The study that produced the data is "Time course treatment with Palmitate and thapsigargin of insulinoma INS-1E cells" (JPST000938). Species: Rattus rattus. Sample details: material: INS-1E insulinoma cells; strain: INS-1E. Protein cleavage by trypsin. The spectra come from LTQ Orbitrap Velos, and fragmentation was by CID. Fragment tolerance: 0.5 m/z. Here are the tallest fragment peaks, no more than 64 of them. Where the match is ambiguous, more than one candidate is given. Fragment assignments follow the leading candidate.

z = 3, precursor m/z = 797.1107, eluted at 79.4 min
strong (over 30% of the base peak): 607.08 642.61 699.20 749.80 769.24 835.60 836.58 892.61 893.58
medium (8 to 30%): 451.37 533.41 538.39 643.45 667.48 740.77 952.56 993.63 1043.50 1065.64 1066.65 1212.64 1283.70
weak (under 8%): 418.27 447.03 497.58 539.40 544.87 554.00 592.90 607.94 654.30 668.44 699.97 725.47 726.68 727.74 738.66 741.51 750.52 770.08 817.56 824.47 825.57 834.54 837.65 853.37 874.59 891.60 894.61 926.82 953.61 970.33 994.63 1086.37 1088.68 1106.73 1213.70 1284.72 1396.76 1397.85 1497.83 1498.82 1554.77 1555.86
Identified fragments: 418.27 -> y5^2+, 451.37 -> y1, 533.41 -> b7^2+, 538.39 -> y2, 544.87 -> y8-18^2+, 554.00 -> y8^2+, 607.08 -> b8^2+, 642.61 -> b9^2+, 654.30 -> b3, 667.48 -> y3, 668.44 -> y3 isotope, 699.20 -> b10^2+, 725.47 -> b4, 740.77 -> b11-18^2+, 749.80 -> b11^2+, 769.24 -> b12-18^2+, 824.47 -> b5, 825.57 -> b5 isotope, 835.60 -> y5, 836.58 -> y5 isotope, 874.59 -> y6-18, 892.61 -> y6, 893.58 -> y6 isotope, 952.56 -> b6, 953.61 -> b6 isotope, 993.63 -> y7, 994.63 -> y7 isotope, 1065.64 -> b7, 1066.65 -> b7 isotope, 1088.68 -> y8-18, 1106.73 -> y8, 1212.64 -> b8, 1213.70 -> b8 isotope, 1283.70 -> b9, 1284.72 -> b9 isotope, 1396.76 -> b10, 1497.83 -> b11, 1498.82 -> b11 isotope, 1554.77 -> b12, 1555.86 -> b12 isotope
What it could be:
* [+304.2054]-AYDAVQLFALTGPAESK[+304.2054] (prob. 0.99)
Modified residues: an iTRAQ 8-plex tag on the N-terminus and an iTRAQ 8-plex tag on K17
Monoisotopic mass: 2388.3150 Da
Precursor error: -2.0 ppm
Explained intensity: 86%
Cleavages seen: 13 of 16
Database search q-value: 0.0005
Protein match: Guanine nucleotide-binding protein G(z) subunit alpha (Gnaz, P19627)
Residues: 101-117
Residues whose order the peaks leave open: A1-D3, P13-A14